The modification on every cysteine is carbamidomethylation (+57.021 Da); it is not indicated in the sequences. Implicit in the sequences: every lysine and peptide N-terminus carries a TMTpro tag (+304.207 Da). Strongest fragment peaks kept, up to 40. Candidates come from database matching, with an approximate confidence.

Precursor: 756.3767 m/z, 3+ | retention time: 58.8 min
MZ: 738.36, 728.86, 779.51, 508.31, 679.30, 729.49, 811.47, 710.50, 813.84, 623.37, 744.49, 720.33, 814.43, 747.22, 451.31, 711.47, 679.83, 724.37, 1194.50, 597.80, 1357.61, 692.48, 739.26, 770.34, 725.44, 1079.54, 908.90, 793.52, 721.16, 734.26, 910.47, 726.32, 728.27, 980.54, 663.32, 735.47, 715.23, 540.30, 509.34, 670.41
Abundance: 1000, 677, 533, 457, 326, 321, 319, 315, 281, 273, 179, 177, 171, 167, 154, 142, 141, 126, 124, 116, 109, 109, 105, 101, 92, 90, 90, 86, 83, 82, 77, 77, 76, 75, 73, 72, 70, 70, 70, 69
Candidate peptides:
  SADDGTEVDYVTSDGK 0.99
Elemental formula: C83[13C]14H153N19[15N]4O38 | Theoretical neutral mass: 2266.1098 Da | Precursor mass error: -0.7 ppm | Share of listed intensity explained: 63% | Bonds covered: 9 of 15 | Organism: Streptomyces formicae | Observed mass: 2266.108 Da | Residues whose order the peaks leave open: S1-E7
Assigned peaks: 728.86 b11++, 779.51 b12++, 508.31 y2, 679.30 b10++, 811.47 y5, 710.50 y4, 813.84 b13-H2O++, 623.37 y3, 720.33 b11-H2O++ or b11-NH3++, 451.31 y1, 711.47 y4 isotope, 1194.50 b9, 597.80 b9++, 1357.61 b10, 692.48 y4-H2O, 770.34 b12-H2O++, 1079.54 b8, 908.90 b15++, 793.52 y5-H2O, 910.47 y6, 980.54 b7, 540.30 b8++, 509.34 y2 isotope, 670.41 b10-H2O++

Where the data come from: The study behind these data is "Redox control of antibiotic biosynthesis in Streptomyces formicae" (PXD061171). Sample species: Streptomyces formicae. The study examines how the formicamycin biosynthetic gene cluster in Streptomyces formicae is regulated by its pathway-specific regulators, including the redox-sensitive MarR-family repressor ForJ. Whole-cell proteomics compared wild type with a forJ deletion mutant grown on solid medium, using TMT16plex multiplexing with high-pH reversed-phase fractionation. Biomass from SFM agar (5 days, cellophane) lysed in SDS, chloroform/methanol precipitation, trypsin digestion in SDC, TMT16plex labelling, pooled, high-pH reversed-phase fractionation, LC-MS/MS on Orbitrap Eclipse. Recorded for this sample: material: whole-cell biomass; medium: SFM agar; time: 5 days growth. Enzyme used for proteolysis: trypsin. Instrument = Orbitrap Eclipse; fragmentation = CID. MS2 resolution: low (0.5 m/z tolerance).